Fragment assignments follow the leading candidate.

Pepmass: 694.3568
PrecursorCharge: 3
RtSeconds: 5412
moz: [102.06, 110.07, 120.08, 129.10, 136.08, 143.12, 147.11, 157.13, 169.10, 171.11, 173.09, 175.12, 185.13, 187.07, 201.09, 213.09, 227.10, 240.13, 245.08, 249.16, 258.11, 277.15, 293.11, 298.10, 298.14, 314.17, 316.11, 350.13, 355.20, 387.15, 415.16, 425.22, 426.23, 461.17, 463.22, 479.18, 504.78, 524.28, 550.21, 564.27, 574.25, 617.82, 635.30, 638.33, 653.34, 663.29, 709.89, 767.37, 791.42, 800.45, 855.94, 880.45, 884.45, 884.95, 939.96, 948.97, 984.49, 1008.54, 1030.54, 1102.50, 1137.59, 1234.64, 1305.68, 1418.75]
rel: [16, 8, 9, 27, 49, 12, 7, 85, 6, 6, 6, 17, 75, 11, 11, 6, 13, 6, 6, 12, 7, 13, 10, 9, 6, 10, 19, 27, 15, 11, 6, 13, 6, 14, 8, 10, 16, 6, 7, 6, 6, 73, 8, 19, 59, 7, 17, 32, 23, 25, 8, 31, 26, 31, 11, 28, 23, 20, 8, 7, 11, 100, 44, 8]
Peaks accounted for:
175.12 → y1 +R
425.22 → y3 +YS
524.28 → y4 +V
638.33 → y5 +N
767.37 → y6 +E
880.45 → y7 +I
1008.54 → y8 +K
504.78 → y8++
1137.59 → y9 +E
1234.64 → y10 +P
617.82 → y10++
1305.68 → y11 +A
653.34 → y11++
1418.75 → y12 +I
709.89 → y12++
791.42 → y13++ +Y
855.94 → y14++ +E
884.45 → y15++ +G
948.97 → y16++ +Q[Deamidated]
984.49 → y17++ +A
185.13 → b2 +LA
314.17 → b3 +Q[Deamidated]
663.29 → b6 +GEY
939.96 → y16-H2O++
157.13 → a2
635.30 → a6
169.10 → int. AP
173.09 → int. AQ[Deamidated]-CO
187.07 → int. Q[Deamidated]G
201.09 → int. AQ[Deamidated]
227.10 → int. PE
249.16 → int. YI-CO
258.11 → int. AQ[Deamidated]G
277.15 → int. YI
293.11 → int. EY
298.10 → int. Q[Deamidated]GE-H2O
298.14 → int. APE
316.11 → int. Q[Deamidated]GE
350.13 → int. GEY
355.20 → int. PEK
387.15 → int. AQ[Deamidated]GE
463.22 → int. GEYI
479.18 → int. Q[Deamidated]GEY
102.06 → Imm-E
136.08 → Imm-Y
884.95 → y15++ isotope
Suggested sequence: LAQ[Deamidated]GEYIAPEKIENVYSR
Est. probability: 99%
Mods: deamidation on Q3
Calculated mass: 2080.0477 Da
Error: +0.4 ppm
Share of listed intensity explained: 86%
Backbone bonds with an ion: 16 of 17
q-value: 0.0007
Protein: Long-chain-fatty-acid--CoA ligase 5 (Acsl5, Q8JZR0)
Residues: 547-564
Order not fixed by the main ion series: Y16-S17

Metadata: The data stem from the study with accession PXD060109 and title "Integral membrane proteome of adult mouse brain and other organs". The specimen is from Mus musculus. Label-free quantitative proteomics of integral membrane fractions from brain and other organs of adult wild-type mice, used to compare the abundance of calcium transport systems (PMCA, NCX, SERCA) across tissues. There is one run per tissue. Protease used: trypsin.